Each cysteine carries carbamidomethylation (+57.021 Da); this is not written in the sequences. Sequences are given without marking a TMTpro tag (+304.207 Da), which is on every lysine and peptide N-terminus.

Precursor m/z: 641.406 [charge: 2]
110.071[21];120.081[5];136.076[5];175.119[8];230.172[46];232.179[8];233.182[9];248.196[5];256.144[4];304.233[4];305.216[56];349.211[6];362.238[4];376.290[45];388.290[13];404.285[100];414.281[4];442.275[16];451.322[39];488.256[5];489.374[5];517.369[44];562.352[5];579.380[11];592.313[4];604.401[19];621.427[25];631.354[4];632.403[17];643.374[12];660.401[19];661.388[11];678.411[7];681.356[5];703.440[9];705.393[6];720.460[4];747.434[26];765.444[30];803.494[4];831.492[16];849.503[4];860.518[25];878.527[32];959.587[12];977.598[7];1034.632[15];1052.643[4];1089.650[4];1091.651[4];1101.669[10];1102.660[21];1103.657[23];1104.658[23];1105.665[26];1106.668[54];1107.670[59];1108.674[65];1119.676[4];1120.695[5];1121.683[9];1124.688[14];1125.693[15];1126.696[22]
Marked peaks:
451.322	y_1
579.380	y_3
765.444	y_5
878.527	y_6
404.285	b_1
517.369	b_2
703.440	b_4
831.492	b_6
562.352	y_3-NH3
632.403	y_4-H2O
747.434	y_5-H2O
860.518	y_6-H2O
376.290	a_1
489.374	a_2
604.401	a_3
803.494	a_6
305.216	intact tag
Leading candidate: VLDAAGK - 90%
Mods: only the fixed ones; Chemical formula: C45[13C]14H102N10[15N]4O16; Explained intensity: 42%; Measured neutral mass: 1280.797 Da; Residues the ladder does not order: D3-A4, A5-G6

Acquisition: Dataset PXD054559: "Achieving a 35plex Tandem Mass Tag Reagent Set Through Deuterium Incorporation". Derived from Homo sapiens. The sample: material: cells. For digestion, trypsin was used. The fragmentation method was HCD.